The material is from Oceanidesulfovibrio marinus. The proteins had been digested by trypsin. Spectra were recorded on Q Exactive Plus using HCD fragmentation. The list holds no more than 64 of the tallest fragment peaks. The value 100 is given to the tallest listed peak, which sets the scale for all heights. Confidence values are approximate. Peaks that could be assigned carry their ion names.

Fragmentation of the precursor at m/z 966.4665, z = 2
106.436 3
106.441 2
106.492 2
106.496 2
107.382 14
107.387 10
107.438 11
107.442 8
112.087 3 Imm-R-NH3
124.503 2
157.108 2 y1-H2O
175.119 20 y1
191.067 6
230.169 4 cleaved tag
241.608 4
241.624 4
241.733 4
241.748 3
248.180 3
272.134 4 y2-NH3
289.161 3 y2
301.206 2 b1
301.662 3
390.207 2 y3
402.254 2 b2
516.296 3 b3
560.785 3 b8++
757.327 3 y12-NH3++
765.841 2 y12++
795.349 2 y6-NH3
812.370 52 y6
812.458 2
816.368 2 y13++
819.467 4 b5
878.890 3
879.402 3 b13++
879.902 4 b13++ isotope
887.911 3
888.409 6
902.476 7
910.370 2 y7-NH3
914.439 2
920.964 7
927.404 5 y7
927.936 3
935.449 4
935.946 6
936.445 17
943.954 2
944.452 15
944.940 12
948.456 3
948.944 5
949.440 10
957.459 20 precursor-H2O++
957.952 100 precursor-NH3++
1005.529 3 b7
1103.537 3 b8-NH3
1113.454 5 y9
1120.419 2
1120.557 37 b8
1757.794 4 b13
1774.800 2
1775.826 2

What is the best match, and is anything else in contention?
* [TMT6plex]-ATNFRGEDYC[Carbamidomethyl]VTNR (99%)

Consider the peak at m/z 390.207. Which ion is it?
m/z 390.207 is due to y3, that is, the last 3 residues (TNR), charge 1+.

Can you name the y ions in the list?
y1, y2, y3, y6, y7, y9, y12 and y13.

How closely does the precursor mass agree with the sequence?
Referenced to the computed m/z of 966.4652, the error is +1.3 ppm.

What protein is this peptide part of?
Adenylyl-sulfate reductase subunit alpha (DQK91_00230, A0A6P1ZPA3), residues 301 to 314.